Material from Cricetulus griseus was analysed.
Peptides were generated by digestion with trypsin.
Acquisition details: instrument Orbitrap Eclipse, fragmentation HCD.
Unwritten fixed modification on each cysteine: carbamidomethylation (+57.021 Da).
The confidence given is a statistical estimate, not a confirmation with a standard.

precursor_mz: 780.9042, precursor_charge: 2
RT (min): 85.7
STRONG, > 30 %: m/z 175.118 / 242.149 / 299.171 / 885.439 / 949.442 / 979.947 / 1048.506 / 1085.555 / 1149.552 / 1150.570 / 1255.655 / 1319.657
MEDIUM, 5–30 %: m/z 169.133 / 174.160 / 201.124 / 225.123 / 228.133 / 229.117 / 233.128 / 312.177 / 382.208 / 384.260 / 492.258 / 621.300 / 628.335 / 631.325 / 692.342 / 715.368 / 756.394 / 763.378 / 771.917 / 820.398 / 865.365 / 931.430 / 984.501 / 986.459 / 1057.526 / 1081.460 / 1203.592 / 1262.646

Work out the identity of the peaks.
mz,ion
1319.657,y12
949.442,y8
299.171,b3
1149.552,y10
242.149,b2
1255.655,y12-CH4SO
1048.506,y9
1085.555,y10-CH4SO
885.439,y8-CH4SO
175.118,y1
692.342,y6
820.398,y7
201.124,internal TV
492.258,y4
1262.646,y11
225.123,b2-NH3
621.300,y5
756.394,y7-CH4SO
229.117,internal VE
931.430,y8-H2O
628.335,y6-CH4SO

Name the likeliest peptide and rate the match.
IQGLTVEQAEAVM(+15.99)R (0.99)

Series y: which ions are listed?
y1, y4, y5, y6, y7, y8, y9, y10, y11 and y12.

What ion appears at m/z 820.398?
Peak at m/z 820.398, assigned y7: the last 7 residues (QAEAVMR), charge 1+.